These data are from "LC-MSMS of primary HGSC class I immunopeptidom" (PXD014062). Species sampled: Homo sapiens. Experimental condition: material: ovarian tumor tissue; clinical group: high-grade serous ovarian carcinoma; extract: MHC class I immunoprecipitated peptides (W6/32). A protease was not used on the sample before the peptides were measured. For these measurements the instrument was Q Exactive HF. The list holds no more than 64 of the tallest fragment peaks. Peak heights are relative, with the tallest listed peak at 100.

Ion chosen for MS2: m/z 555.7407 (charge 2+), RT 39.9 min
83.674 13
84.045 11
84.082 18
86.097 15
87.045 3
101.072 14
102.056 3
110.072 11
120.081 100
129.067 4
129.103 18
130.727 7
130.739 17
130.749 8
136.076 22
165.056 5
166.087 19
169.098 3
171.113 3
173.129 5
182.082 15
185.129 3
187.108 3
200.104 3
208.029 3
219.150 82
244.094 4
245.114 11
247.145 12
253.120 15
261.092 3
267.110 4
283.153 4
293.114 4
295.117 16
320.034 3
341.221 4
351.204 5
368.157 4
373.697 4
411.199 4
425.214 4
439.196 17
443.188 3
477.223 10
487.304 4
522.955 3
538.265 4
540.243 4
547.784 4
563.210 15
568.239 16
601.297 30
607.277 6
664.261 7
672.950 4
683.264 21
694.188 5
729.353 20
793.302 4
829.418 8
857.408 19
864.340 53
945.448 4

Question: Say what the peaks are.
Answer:
| m/z | ion |
|---|---|
| 84.045 | Imm-E-H2O |
| 102.056 | Imm-E |
| 110.072 | Imm-H |
| 120.081 | Imm-F |
| 136.076 | Imm-Y |
| 171.113 | int(VA) |
| 182.082 | y1 |
| 219.150 | a2 |
| 247.145 | b2 |
| 267.110 | int(HE) |
| 368.157 | int(ETH) |
| 439.196 | int(AETH) |
| 563.210 | y4 |
| 664.261 | y5 |
| 793.302 | y6 |
| 864.340 | y7 |

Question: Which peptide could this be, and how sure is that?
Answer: FVAETHEDY
Certainty: confident, 99%
Close rivals: n/a

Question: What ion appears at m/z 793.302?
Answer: m/z 793.302, ion y6, the last 6 residues (ETHEDY), charge 1+.

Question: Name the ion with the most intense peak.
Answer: The peak at m/z 120.081 is assigned to Imm-F, which represents the immonium ion of phenylalanine.